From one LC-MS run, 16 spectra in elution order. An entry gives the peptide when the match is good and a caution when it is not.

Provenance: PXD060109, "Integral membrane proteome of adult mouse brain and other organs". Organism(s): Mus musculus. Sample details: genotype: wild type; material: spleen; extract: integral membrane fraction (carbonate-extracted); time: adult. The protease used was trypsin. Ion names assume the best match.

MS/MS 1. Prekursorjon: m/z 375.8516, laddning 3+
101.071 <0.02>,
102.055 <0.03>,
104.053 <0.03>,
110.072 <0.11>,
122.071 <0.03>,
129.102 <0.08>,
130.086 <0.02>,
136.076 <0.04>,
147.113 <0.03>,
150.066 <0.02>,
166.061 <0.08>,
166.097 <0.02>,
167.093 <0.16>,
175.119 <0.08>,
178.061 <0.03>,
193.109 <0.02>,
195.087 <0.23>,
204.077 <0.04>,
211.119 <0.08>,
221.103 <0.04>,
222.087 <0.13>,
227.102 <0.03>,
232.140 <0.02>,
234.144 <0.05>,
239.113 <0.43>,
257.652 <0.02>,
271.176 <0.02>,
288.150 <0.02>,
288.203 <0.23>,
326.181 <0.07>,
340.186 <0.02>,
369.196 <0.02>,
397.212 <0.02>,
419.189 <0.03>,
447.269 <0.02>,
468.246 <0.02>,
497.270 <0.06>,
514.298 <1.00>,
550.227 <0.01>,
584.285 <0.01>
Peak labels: 147.113 is y1; 234.144 is y2; 397.212 is y3; 468.246 is y4; 271.176 is b3; 129.102 is y1-H2O; 130.086 is y1-NH3; 419.189 is y7-H2O^2+; 102.055 is immonium E; 136.076 is immonium Y
Putative peptide: AKAEEEAYSK
Chance of being right: 90%
Next best: none in contention
Chemical formula: C48H76N12O19
Calculated mass: 1124.5350 Da
Intensity explained: 10%
Bond coverage: 5 of 9
Order not fixed by the main ion series: A1-A3

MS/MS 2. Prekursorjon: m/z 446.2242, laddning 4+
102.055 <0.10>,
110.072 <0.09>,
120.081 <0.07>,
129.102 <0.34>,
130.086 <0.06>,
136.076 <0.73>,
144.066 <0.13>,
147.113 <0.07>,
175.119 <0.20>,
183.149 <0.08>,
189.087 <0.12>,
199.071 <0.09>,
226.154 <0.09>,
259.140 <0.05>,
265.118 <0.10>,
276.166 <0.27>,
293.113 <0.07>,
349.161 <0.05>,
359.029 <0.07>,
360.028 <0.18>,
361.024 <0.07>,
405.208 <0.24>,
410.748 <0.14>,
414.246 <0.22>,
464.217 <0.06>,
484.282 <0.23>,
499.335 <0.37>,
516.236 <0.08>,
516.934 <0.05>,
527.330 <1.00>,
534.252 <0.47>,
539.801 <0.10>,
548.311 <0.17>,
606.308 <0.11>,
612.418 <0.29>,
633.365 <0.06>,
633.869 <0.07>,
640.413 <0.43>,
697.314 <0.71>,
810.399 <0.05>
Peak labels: 147.113 is y1; 464.217 is y4; 606.308 is y11^2+; 129.102 is y1-H2O; 130.086 is y1-NH3; 199.071 is b2-H2O; 189.087 is a2; 102.055 is immonium E; 110.072 is immonium H
Putative peptide: DTEPKPLEGTHLMGEK
Chance of being right: 60%
Next best: none in contention
Another precursor seems to contribute: RISGLIYEETR, charge 3, m/z 446.25; its peaks: 175.119 is y1; 276.166 is y2; 405.208 is y3; 414.246 is b4; 527.330 is b5; 534.252 is y4; 640.413 is b6; 697.314 is y5; 810.399 is y6

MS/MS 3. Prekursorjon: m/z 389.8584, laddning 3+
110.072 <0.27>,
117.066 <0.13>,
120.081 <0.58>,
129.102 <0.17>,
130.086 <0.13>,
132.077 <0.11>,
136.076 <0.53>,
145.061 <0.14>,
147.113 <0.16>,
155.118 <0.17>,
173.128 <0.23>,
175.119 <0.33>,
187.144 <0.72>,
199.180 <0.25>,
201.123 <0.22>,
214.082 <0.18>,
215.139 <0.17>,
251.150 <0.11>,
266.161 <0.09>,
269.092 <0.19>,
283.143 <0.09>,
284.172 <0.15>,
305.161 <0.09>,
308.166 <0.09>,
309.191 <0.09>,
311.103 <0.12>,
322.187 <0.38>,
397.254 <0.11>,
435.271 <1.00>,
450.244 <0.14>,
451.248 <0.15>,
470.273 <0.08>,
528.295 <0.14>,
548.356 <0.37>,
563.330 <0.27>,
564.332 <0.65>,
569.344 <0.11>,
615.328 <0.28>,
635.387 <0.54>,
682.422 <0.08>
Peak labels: 147.113 is y1; 284.172 is y2; 397.254 is y3; 528.295 is y4; 615.328 is y5; 308.166 is y5^2+; 129.102 is y1-H2O; 130.086 is y1-NH3; 266.161 is y2-H2O; 110.072 is immonium H; 120.081 is immonium F; 136.076 is immonium Y
Putative peptide: NQFYSMLHK
Chance of being right: 99%
Next best: none in contention
Chemical formula: C53H78N14O14S
Calculated mass: 1166.5543 Da
Intensity explained: 27%
Bond coverage: 5 of 8
Order not fixed by the main ion series: N1-Y4

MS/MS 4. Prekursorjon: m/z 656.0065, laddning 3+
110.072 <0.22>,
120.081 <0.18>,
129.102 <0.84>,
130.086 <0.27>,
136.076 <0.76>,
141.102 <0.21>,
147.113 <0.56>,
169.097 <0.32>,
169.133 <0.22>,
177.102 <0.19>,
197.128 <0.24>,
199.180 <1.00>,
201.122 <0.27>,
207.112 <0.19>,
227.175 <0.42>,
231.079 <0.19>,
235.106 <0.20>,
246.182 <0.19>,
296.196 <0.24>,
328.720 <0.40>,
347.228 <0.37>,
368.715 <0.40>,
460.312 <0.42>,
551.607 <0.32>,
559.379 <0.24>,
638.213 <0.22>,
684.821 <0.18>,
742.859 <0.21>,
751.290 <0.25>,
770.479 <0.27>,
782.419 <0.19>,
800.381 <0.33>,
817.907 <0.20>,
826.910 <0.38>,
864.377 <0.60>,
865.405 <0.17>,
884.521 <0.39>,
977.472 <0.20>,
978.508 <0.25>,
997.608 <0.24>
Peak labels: 147.113 is y1; 246.182 is y2; 782.419 is y7; 742.859 is y13^2+; 826.910 is y15^2+; 551.607 is y15^3+; 201.122 is b2; 129.102 is y1-H2O; 130.086 is y1-NH3; 978.508 is y9-H2O; 684.821 is y12-NH3^2+; 817.907 is y15-H2O^2+; 296.196 is b3-H2O; 110.072 is immonium H
Putative peptide: LSLPAVQC(cam)TDVHVENGVK
Chance of being right: 90%
Next best: none in contention
Chemical formula: C84H140N24O28S
Calculated mass: 1964.9990 Da
Intensity explained: 33%
Bond coverage: 6 of 17
Order not fixed by the main ion series: L1-S2, P4-A5, V6-V11, H12-G16

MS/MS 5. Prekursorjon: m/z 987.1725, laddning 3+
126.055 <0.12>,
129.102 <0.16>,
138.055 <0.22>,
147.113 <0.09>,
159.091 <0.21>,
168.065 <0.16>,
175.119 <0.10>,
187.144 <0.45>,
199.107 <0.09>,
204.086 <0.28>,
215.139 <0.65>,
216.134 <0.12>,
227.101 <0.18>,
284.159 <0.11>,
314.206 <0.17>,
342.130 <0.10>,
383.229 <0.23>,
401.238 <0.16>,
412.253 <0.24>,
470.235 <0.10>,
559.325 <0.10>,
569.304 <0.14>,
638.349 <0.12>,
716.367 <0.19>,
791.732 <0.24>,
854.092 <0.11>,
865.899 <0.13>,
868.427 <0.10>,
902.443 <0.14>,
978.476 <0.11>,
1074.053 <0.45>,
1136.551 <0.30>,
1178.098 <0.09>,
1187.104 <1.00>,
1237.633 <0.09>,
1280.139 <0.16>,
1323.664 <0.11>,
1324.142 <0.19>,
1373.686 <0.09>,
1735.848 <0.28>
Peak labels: 147.113 is y1; 902.443 is y7; 1136.551 is y9; 1735.848 is y15; 868.427 is y15^2+; 1074.053 is y19^2+; 1187.104 is y21^2+; 1280.139 is y22^2+; 1323.664 is y23^2+; 215.139 is b2; 314.206 is b3; 401.238 is b4; 129.102 is y1-H2O; 1178.098 is y21-H2O^2+; 383.229 is b4-H2O; 569.304 is b5-H2O; 187.144 is a2; 199.107 is internal PE-CO; 216.134 is internal SK; 227.101 is internal PE; 284.159 is internal PVS; 412.253 is internal PVSK; 638.349 is internal PEPVSK; 159.091 is immonium W
Putative peptide: TLVSWPEPVSKPESASKPHGYVLC(cam)YK
Chance of being right: 90%
Next best: none in contention
Chemical formula: C136H207N33O39S
Calculated mass: 2958.4950 Da
Intensity explained: 71%
Bond coverage: 9 of 25
Order not fixed by the main ion series: T1-L2, P6-E7, P8-K11, P12-K17, P18-H19, G20-Y25

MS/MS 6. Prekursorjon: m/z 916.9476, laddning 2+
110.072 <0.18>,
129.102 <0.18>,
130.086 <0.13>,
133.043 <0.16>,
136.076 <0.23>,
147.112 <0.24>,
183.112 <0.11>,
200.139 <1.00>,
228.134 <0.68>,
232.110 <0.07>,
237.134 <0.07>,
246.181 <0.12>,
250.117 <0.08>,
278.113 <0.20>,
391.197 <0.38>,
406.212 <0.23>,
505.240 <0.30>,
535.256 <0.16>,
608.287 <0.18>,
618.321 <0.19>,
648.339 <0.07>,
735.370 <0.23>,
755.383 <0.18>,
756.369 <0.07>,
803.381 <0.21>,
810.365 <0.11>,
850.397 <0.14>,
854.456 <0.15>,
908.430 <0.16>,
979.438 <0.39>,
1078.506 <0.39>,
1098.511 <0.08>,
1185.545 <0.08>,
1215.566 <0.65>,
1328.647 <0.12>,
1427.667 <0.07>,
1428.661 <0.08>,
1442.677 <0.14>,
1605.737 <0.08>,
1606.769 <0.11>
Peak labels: 147.112 is y1; 246.181 is y2; 406.212 is y3; 535.256 is y4; 648.339 is y5; 735.370 is y6; 850.397 is y7; 979.438 is y8; 1078.506 is y9; 1215.566 is y10; 608.287 is y10^2+; 1328.647 is y11; 803.381 is y13^2+; 228.134 is b2; 391.197 is b3; 505.240 is b4; 618.321 is b5; 755.383 is b6; 854.456 is b7; 1098.511 is b9; 1185.545 is b10; 1427.667 is b12; 129.102 is y1-H2O; 130.086 is y1-NH3; 200.139 is a2; 908.430 is p-NH3^2+; 237.134 is internal HV; 250.117 is internal YN-CO; 278.113 is internal YN; 110.072 is immonium H; 133.043 is immonium C(cam); 136.076 is immonium Y; 1428.661 is b12 M+1
Putative peptide: NIYNIHVEDSLEC(cam)VK
Chance of being right: 99%
Next best: none in contention
Chemical formula: C79H125N21O27S
Calculated mass: 1831.8774 Da
Intensity explained: 92%
Bond coverage: 13 of 14
Order not fixed by the main ion series: N1-I2

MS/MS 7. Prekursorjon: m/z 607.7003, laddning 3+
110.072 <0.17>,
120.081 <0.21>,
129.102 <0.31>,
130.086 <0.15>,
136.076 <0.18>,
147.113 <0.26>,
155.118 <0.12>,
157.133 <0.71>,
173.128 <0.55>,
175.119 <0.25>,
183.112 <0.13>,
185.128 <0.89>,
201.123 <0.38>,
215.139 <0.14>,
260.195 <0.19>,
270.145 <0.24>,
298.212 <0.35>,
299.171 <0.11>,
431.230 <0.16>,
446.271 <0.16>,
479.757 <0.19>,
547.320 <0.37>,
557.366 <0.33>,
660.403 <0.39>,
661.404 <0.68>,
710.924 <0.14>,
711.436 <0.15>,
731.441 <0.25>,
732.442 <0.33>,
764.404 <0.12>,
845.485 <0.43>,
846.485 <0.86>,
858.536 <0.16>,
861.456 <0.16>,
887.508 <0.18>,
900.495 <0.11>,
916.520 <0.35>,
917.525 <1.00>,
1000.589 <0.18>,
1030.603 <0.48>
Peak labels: 147.113 is y1; 260.195 is y2; 557.366 is y5; 858.536 is y8; 661.404 is y12^2+; 710.924 is y13^2+; 201.123 is b2; 129.102 is y1-H2O; 130.086 is y1-NH3; 845.485 is y16-H2O^2+; 183.112 is b2-H2O; 270.145 is b3-H2O; 173.128 is a2; 110.072 is immonium H
Putative peptide: LSSIVVLNHSTIPSILK
Chance of being right: 90%
Next best: none in contention
Chemical formula: C83H145N21O24
Calculated mass: 1820.0771 Da
Intensity explained: 33%
Bond coverage: 7 of 16
Order not fixed by the main ion series: L1-S2, S3-I4, V6-H9, S10-I12, P13-I15
Another precursor seems to contribute: ALLANALTSALR, charge 2, m/z 607.37; its peaks: 175.119 is y1; 185.128 is b2; 298.212 is b3; 446.271 is y4; 547.320 is y5; 660.403 is y6; 731.441 is y7; 916.520 is y9

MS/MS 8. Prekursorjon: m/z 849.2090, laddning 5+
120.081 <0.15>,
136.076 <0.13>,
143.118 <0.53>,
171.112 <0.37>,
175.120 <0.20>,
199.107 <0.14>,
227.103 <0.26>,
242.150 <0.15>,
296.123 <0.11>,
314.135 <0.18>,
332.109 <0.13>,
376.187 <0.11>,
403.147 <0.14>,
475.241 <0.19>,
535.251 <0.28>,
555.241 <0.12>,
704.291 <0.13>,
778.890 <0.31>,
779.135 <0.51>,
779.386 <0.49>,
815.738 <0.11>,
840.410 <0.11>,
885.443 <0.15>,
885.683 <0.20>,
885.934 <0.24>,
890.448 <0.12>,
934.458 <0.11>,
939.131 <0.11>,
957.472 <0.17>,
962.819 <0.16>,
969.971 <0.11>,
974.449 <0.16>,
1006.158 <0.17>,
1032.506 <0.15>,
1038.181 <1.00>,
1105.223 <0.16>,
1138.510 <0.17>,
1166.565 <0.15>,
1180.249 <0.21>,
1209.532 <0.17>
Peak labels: 175.120 is y1; 475.241 is y3; 535.251 is y8^2+; 934.458 is y15^2+; 969.971 is y16^2+; 1166.565 is y19^2+; 815.738 is y20^3+; 939.131 is y23^3+; 962.819 is y24^3+; 1038.181 is y26^3+; 1180.249 is y30^3+; 171.112 is b2; 242.150 is b3; 704.291 is b7; 555.241 is b6-H2O; 1209.532 is b12-H2O; 143.118 is a2; 199.107 is internal PE-CO; 227.103 is internal PE; 296.123 is internal PES-H2O; 314.135 is internal PES; 332.109 is internal SED; 403.147 is internal ASED; 136.076 is immonium Y
Putative peptide: AVASEDMPESLPEAEQLLQQHAAIKEEIDAHRDDYHR
Chance of being right: 90%
Next best: none in contention
Chemical formula: C180H281N53O64S
Calculated mass: 4241.0084 Da
Intensity explained: 61%
Bond coverage: 13 of 36
Order not fixed by the main ion series: A1-V2, S4-M7, P8-L11, P12-E13, E15-L17, Q19-H21, A23-D29, A30-D34, Y35-H36

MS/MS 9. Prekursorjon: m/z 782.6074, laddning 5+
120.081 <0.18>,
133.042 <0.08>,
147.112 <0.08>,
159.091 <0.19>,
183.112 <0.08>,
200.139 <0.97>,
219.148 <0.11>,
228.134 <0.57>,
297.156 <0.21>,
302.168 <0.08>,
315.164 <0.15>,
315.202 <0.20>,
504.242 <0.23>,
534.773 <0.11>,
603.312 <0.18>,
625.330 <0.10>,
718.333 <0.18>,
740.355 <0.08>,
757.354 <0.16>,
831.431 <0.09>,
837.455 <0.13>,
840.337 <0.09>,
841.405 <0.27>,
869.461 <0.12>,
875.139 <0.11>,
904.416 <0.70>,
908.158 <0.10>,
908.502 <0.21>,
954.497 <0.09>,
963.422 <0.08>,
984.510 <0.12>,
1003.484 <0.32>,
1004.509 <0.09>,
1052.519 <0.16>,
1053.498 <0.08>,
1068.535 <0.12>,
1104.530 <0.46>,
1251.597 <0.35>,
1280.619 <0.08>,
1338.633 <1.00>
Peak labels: 147.112 is y1; 315.202 is y3; 625.330 is y5; 740.355 is y6; 841.405 is y7; 837.455 is b7; 875.139 is b23^3+; 908.158 is b24^3+; 200.139 is y2-H2O; 120.081 is immonium F; 133.042 is immonium C(cam)
Putative peptide: RLEQPNVVISLSRTEALNHHNTLVC(cam)SVTDFYPAK
Chance of being right: 60%
Next best: none in contention

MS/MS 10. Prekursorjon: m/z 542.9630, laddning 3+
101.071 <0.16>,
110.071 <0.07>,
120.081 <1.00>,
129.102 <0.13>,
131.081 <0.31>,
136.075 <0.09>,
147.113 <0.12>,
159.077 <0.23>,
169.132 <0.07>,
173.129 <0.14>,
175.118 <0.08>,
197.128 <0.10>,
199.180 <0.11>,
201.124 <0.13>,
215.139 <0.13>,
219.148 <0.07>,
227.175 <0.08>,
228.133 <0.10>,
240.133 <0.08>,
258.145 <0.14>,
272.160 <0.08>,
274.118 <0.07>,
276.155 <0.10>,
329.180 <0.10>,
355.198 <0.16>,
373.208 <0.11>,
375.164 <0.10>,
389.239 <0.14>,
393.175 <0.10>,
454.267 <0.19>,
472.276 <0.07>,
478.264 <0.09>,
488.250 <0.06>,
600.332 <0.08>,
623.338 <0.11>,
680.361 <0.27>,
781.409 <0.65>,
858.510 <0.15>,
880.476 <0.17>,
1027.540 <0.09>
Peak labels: 147.113 is y1; 276.155 is y2; 389.239 is y3; 623.338 is y5; 680.361 is y6; 781.409 is y7; 880.476 is y8; 1027.540 is y9; 159.077 is b2; 272.160 is b3; 373.208 is b4; 472.276 is b5; 600.332 is b6; 129.102 is y1-H2O; 258.145 is y2-H2O; 355.198 is b4-H2O; 454.267 is b5-H2O; 131.081 is a2; 173.129 is internal TV-CO; 197.128 is internal LT-H2O; 201.124 is internal TV; 215.139 is internal LT; 228.133 is internal VQ; 329.180 is internal TVQ; 393.175 is internal TGSF; 101.071 is immonium Q; 120.081 is immonium F
Putative peptide: SALTVQFVTGSFIEK
Chance of being right: 99%
Next best: none in contention
Chemical formula: C75H119N17O23
Calculated mass: 1625.8665 Da
Intensity explained: 82%
Bond coverage: 12 of 14
Order not fixed by the main ion series: S1-A2, S11-F12

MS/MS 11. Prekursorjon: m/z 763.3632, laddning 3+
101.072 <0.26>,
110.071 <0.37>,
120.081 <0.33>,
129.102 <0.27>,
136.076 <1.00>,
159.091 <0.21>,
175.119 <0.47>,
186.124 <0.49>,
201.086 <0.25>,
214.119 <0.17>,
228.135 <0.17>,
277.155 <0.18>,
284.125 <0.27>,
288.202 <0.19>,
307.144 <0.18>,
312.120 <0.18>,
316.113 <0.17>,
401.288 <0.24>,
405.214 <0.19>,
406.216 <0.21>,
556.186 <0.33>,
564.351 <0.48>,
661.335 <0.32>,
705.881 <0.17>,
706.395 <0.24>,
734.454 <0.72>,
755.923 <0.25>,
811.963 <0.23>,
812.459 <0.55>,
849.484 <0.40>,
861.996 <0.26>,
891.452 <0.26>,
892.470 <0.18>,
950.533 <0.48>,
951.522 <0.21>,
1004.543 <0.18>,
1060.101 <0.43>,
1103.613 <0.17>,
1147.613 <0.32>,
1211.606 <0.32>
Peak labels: 175.119 is y1; 288.202 is y2; 401.288 is y3; 564.351 is y4; 734.454 is y6; 849.484 is y7; 950.533 is y8; 1211.606 is y11; 1147.613 is y11-CH4SO; 661.335 is y12-H2O^2+; 312.120 is b3-H2O; 556.186 is b5-H2O; 201.086 is internal EA; 228.135 is internal VQ; 277.155 is internal YL; 316.113 is internal AED; 101.072 is immonium Q; 136.076 is immonium Y
Putative peptide: EEAEDYLVQGGM(ox)TDGLYLLR
Chance of being right: 90%
Next best: none in contention
Chemical formula: C99H154N24O36S
Calculated mass: 2287.0678 Da
Intensity explained: 53%
Bond coverage: 8 of 19
Order not fixed by the main ion series: E1-Q9, G10-M12, G15-L16

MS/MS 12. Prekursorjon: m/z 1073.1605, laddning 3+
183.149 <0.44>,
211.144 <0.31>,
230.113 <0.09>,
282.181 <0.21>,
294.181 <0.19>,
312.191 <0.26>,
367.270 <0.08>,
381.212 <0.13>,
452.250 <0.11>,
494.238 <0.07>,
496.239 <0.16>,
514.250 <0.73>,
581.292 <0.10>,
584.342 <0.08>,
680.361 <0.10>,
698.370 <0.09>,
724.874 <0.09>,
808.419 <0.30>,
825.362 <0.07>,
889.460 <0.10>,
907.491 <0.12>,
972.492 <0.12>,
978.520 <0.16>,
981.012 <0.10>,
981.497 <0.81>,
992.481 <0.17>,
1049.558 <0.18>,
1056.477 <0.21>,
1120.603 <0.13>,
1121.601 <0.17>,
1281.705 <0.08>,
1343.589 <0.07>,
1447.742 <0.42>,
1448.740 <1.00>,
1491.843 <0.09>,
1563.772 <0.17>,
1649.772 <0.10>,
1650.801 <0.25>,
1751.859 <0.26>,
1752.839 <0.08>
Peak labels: 494.238 is y4; 1056.477 is y9; 1343.589 is y12; 584.342 is b5; 992.481 is y9-CH4SO
Putative peptide: KQVEVDC(cam)QQC(cam)MLEILDTAGTEQFTAM(ox)R
Chance of being right: 60%
Next best: none in contention
Another precursor seems to contribute: LAPITSDPTEAAAVGAVEASFK, charge 2, m/z 1073.06; its peaks: 282.181 is b3; 294.181 is y2; 381.212 is y3; 452.250 is y4; 581.292 is y5; 680.361 is y6; 698.370 is b7; 808.419 is y8; 907.491 is y9; 978.520 is y10; 1049.558 is y11; 1120.603 is y12; 1447.742 is y15

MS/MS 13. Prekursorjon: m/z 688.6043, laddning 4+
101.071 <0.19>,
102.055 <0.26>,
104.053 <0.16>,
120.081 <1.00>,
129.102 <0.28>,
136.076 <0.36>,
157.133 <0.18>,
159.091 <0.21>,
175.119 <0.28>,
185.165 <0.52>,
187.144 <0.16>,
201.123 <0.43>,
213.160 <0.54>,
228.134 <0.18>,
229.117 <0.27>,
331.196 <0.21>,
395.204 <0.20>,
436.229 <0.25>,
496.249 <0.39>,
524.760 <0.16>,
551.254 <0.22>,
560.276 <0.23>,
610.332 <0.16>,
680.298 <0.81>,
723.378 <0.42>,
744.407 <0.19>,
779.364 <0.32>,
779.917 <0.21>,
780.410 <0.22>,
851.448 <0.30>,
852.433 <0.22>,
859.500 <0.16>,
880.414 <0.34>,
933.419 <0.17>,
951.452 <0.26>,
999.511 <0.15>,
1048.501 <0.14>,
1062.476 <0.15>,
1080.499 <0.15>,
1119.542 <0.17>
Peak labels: 175.119 is y1; 436.229 is y3; 551.254 is y4; 680.298 is y5; 779.364 is y6; 880.414 is y7; 951.452 is y8; 1080.499 is y9; 213.160 is b2; 779.917 is b14^2+; 1062.476 is y9-H2O; 185.165 is a2; 201.123 is internal TV; 228.134 is internal LN; 229.117 is internal VE; 101.071 is immonium Q; 102.055 is immonium E; 120.081 is immonium F
Putative peptide: IVLNPPRPDVQEEAIEATVEDFNR
Chance of being right: 90%
Next best: none in contention
Chemical formula: C120H191N33O41
Calculated mass: 2750.3875 Da
Intensity explained: 57%
Bond coverage: 10 of 23
Order not fixed by the main ion series: I1-V2, L3-A14, F22-N23

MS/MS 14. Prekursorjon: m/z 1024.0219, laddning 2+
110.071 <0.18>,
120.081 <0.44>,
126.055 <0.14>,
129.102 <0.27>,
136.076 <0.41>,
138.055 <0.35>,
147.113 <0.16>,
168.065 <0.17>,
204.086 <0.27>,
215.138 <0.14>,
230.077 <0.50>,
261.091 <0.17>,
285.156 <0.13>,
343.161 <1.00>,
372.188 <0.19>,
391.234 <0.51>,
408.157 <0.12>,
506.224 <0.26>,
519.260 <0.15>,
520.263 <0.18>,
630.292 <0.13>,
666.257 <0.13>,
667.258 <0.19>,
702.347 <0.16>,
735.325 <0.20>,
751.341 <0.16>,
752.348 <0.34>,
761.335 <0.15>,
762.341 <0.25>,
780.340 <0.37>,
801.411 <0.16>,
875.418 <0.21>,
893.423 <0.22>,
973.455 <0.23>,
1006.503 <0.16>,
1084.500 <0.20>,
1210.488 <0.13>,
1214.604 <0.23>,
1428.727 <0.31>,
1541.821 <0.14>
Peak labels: 147.113 is y1; 801.411 is y6; 973.455 is y8; 1214.604 is y10; 1428.727 is y12; 1541.821 is y13; 230.077 is b2; 343.161 is b3; 506.224 is b4; 129.102 is y1-H2O; 1084.500 is y9-NH3; 702.347 is b6-H2O; 215.138 is internal IT; 120.081 is immonium F; 136.076 is immonium Y
Putative peptide: NDIYITLLQGDFDKYTK
Chance of being right: 99%
Next best: none in contention
Chemical formula: C94H143N21O30
Calculated mass: 2046.0310 Da
Intensity explained: 47%
Bond coverage: 8 of 16
Order not fixed by the main ion series: N1-D2, T6-L7, L8-Q9, G10-D11, F12-T16

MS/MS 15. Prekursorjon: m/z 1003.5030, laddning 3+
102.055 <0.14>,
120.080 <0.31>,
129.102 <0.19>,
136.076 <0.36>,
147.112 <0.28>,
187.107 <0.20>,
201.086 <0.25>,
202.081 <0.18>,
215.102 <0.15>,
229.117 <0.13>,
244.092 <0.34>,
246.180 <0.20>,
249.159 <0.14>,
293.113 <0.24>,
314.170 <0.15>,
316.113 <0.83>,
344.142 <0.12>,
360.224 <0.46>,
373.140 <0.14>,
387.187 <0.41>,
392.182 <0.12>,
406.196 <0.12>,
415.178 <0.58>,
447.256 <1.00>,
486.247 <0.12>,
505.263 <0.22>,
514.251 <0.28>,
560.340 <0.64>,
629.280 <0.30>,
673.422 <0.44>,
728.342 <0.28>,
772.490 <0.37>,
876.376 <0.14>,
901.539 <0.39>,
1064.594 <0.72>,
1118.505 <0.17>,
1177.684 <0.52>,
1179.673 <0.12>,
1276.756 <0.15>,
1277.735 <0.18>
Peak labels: 147.112 is y1; 246.180 is y2; 360.224 is y3; 447.256 is y4; 560.340 is y5; 673.422 is y6; 772.490 is y7; 901.539 is y8; 1064.594 is y9; 1177.684 is y10; 1276.756 is y11; 201.086 is b2; 316.113 is b3; 415.178 is b4; 514.251 is b5; 629.280 is b6; 728.342 is b7; 1118.505 is b10; 129.102 is y1-H2O; 387.187 is a4; 187.107 is internal DV-CO; 202.081 is internal SN; 215.102 is internal DV; 229.117 is internal VE; 244.092 is internal EN; 293.113 is internal YE; 314.170 is internal DVV; 344.142 is internal EDV; 392.182 is internal YEV; 406.196 is internal LYE; 505.263 is internal EVLY; 102.055 is immonium E; 120.080 is immonium F; 136.076 is immonium Y
Putative peptide: AEDVVDVENFLEENEVLYEVLISNVK
Chance of being right: 99%
Next best: none in contention
Chemical formula: C134H210N30O48
Calculated mass: 3007.4914 Da
Intensity explained: 93%
Bond coverage: 18 of 25
Order not fixed by the main ion series: A1-E2, E8-F10, L11-E15

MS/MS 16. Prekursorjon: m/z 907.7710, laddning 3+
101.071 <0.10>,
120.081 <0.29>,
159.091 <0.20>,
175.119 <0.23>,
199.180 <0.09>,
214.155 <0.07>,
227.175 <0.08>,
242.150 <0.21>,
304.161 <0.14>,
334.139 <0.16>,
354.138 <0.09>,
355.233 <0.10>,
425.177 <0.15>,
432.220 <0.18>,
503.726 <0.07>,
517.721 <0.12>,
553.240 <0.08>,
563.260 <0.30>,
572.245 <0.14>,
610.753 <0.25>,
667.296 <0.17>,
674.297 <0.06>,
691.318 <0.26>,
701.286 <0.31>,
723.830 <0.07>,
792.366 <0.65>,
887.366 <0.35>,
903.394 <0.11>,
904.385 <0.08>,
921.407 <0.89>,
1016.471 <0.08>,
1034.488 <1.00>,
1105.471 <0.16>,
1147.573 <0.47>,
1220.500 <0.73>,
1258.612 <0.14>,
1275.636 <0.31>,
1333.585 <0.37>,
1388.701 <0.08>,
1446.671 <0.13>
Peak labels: 175.119 is y1; 304.161 is y2; 432.220 is y3; 563.260 is y4; 691.318 is y5; 792.366 is y6; 921.407 is y7; 1034.488 is y8; 1147.573 is y9; 1275.636 is y10; 354.138 is b3; 425.177 is b4; 572.245 is b5; 701.286 is b6; 887.366 is b7; 517.721 is b8^2+; 1105.471 is b9; 553.240 is b9^2+; 1220.500 is b10; 610.753 is b10^2+; 1333.585 is b11; 667.296 is b11^2+; 1446.671 is b12; 723.830 is b12^2+; 674.297 is y5-NH3; 903.394 is y7-H2O; 904.385 is y7-NH3; 1258.612 is y10-NH3; 199.180 is internal LL-CO; 214.155 is internal LQ-CO; 227.175 is internal LL; 242.150 is internal LQ; 334.139 is internal FAD; 355.233 is internal LLQ; 101.071 is immonium Q; 120.081 is immonium F; 159.091 is immonium W
Putative peptide: DTHAFEWFADLLQLLETQMQER
Chance of being right: 99%
Next best: none in contention
Chemical formula: C122H181N31O38S
Calculated mass: 2720.2905 Da
Intensity explained: 98%
Bond coverage: 19 of 21
Order not fixed by the main ion series: D1-H3